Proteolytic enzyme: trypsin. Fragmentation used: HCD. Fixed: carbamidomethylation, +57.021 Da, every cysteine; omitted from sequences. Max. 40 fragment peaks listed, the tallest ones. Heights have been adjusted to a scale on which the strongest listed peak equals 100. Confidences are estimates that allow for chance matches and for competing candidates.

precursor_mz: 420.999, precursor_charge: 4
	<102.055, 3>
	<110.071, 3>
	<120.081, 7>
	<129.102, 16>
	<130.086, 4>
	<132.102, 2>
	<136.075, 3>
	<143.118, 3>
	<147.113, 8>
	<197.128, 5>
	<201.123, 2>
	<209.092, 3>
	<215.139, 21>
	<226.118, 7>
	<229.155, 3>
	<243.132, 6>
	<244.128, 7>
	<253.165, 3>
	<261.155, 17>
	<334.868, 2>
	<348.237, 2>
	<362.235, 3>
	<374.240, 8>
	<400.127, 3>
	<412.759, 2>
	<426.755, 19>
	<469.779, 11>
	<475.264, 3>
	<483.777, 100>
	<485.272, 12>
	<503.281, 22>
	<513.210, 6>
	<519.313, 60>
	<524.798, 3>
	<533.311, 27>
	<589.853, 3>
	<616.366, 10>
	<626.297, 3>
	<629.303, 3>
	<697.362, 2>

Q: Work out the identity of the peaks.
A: {"102.055": "imm. E", "129.102": "y1-H2O", "130.086": "y1-NH3", "147.113": "y1", "201.123": "SL internal", "215.139": "LE-CO internal", "243.132": "LE internal", "244.128": "y2-NH3", "253.165": "b2-NH3", "261.155": "y2", "362.235": "b6++", "374.240": "y3", "426.755": "b7++", "475.264": "b8-NH3++", "483.777": "b8++", "485.272": "y4-H2O", "503.281": "y4", "524.798": "b9-NH3++", "533.311": "b9++", "589.853": "b10++", "616.366": "y5", "697.362": "PRSLEN internal"}

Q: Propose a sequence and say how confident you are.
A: {"IRPRSLENVLEINK": "confident, 99%"}

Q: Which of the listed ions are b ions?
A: b6, b7, b8, b9 and b10.

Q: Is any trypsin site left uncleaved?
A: Missed after R4; count 1.

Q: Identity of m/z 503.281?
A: That's y4 at m/z 503.281, in other words the last 4 residues (EINK), charge 1+.